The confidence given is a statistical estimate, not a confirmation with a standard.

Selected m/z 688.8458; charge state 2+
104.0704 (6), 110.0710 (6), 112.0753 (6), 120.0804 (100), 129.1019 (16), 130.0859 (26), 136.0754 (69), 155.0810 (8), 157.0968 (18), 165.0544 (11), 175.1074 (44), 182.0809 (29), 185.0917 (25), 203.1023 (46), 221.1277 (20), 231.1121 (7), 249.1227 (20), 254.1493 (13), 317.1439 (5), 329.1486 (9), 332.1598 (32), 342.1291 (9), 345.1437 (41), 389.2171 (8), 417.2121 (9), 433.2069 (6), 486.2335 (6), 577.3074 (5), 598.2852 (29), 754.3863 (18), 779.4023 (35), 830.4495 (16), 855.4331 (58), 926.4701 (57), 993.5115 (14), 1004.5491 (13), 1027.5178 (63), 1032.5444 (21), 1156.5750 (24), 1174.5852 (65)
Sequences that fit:
- TTFTATRPGVYY	near certain
Mods: none; Error: -0.1 ppm; Share of listed intensity explained: 88%; Bond coverage: 8 of 11; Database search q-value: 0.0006; Source protein: Cytochrome c oxidase subunit 2 (MT-CO2, P00403); Observed mass: 1375.677 Da; Order not shown by the fragments: P8-V10
Annotated peaks:
| m/z | ion |
|---|---|
| 182.0809 | y1 |
| 345.1437 | y2 |
| 598.2852 | y5 |
| 754.3863 | y6 |
| 855.4331 | y7 |
| 926.4701 | y8 |
| 1027.5178 | y9 |
| 1174.5852 | y10 |
| 203.1023 | b2 |
| 779.4023 | b7 |
| 1032.5444 | b10 |
| 1156.5750 | y10-H2O |
| 185.0917 | b2-H2O |
| 332.1598 | b3-H2O |
| 433.2069 | b4-H2O |
| 175.1074 | a2 |
| 1004.5491 | a10 |
| 129.1019 | internal GV-CO |
| 155.0810 | internal PG |
| 157.0968 | internal GV |
| 221.1277 | internal TF-CO |
| 231.1121 | internal TF-H2O |
| 249.1227 | internal TF |
| 254.1493 | internal PGV |
| 417.2121 | internal PGVY |
| 120.0804 | imm F |
| 136.0754 | imm Y |

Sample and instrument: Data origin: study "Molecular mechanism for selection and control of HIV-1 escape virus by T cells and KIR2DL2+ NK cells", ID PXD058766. Species in the dataset: Homo sapiens and Human immunodeficiency virus 1. Sample details: strain: CD4.221-C*12:02; material: B lymphoblastoid cells; treatment: HIV-1 NL4-3 infection; genotype: virus wild type; time: 3 days post infection; extract: HLA class I peptides (W6/32 immunoprecipitation); fraction: odd fraction pool. Proteolytic digestion was not part of the sample preparation. The spectra were recorded on Q Exactive HF.